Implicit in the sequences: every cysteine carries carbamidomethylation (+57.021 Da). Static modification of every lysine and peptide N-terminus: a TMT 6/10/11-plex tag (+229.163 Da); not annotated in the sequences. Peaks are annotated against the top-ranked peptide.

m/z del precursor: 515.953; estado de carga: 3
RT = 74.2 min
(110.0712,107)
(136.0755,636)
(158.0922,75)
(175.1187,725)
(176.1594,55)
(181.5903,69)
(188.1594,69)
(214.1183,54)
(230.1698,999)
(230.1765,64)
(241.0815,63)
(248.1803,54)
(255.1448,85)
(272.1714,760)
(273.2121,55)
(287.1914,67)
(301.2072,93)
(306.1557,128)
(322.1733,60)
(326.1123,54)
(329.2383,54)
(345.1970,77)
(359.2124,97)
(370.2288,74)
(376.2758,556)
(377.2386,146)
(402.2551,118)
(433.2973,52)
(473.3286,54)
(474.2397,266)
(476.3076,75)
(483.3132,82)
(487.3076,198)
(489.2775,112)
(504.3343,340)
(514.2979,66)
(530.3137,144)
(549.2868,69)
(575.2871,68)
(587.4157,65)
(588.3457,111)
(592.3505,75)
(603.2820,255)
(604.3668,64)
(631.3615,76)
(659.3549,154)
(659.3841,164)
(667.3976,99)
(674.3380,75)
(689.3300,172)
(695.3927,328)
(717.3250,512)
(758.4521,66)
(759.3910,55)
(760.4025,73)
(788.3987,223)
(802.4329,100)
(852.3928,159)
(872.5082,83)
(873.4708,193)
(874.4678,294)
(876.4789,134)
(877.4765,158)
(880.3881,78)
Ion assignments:
y1-NH3: 158.0922
y1: 175.1187
tag ion: 230.1698
a1: 273.2121
b1: 301.2072
b2: 402.2551
y4: 489.2775
b3: 530.3137
y5: 588.3457
a4: 631.3615
b4: 659.3549
y6: 659.3841
y7: 758.4521
a5: 760.4025
b5: 788.3987
Likeliest peptide: ATQEEVAVNVTR, probability 99%
Modified residues: only the fixed ones | Elemental formula: C62[13C]4H113N18[15N]O23 | Calculated mass: 1544.8361 Da | Matched intensity: 30% | Bond coverage: 9 of 11

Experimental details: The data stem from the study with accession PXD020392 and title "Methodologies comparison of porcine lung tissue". Sample species: Sus scrofa domesticus. Conditions of this sample: material: lung tissue; tmt mix: control and hydrogen sulfide inhalation lung samples; fraction: fraction 4. Digestion enzyme: trypsin. Measured on Orbitrap Fusion Lumos (HCD).